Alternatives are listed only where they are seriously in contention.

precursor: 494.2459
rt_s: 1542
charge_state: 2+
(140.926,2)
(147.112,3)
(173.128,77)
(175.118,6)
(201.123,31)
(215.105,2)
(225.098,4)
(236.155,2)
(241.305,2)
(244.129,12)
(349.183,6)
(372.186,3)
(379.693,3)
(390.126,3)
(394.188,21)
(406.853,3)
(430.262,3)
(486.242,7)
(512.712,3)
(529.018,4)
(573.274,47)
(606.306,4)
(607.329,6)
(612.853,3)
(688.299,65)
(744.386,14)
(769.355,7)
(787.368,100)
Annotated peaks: y1 at 175.12 | y3 at 349.18 | y4 at 486.24 | y5 at 573.27 | y6 at 688.30 | y7 at 787.37 | y7++ at 394.19 | b2 at 201.12 | y7-H2O at 769.36 | a2 at 173.13 | int SH at 225.10
Ranked matches: {"TVVDSHSSR": "very strong"}
PTMs: none
Formula: C39H66N14O16
Calculated monoisotopic mass: 986.4781 Da
Bonds covered: 6 of 8
Measured neutral mass: 986.477 Da
Residues whose order the peaks leave open: T1-V2

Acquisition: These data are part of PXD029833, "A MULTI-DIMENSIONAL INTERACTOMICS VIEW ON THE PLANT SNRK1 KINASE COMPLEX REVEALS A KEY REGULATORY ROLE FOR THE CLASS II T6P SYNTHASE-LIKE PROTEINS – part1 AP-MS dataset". The sample was obtained from Arabidopsis thaliana. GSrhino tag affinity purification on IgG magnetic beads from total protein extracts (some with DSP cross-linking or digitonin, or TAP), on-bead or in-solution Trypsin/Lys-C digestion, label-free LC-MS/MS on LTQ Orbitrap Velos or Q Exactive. The peptides come from proteins digested with trypsin.